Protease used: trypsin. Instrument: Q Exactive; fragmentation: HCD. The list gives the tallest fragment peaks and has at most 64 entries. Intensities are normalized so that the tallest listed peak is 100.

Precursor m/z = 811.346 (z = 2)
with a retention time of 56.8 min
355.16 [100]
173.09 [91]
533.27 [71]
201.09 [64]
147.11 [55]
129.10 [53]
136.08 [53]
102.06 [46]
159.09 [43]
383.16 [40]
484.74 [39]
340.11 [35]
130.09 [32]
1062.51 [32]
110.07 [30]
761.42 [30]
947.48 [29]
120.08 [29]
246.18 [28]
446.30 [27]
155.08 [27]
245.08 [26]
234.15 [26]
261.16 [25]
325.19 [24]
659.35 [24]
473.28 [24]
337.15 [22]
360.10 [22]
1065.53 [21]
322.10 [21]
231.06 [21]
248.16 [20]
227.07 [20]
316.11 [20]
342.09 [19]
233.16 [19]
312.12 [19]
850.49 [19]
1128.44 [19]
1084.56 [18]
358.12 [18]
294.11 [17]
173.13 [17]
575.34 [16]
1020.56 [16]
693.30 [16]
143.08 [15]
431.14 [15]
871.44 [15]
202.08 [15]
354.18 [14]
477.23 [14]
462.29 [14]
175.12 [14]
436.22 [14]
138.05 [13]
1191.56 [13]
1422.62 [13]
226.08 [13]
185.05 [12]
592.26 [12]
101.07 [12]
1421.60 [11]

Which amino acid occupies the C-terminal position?
Lysine [K].

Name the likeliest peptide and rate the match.
* AEDDEDGEWETVVK: near certain

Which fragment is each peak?
imm(E) 102.06
y1-H2O 129.10
y1-NH3 130.09
y1 147.11
imm(W) 159.09
a2 173.09
b2 201.09
y2 246.18
b3 316.11
internal-EDD-H2O 342.09
internal-EDD 360.10
b4 431.14
y4 446.30
y5 575.34
y6 761.42
y8 947.48
y9 1062.51
y10 1191.56
y12 1421.60

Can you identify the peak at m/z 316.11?
The signal at m/z 316.11 is annotated b3: the first 3 residues (AED), charge 1+.

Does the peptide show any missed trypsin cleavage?
There are none.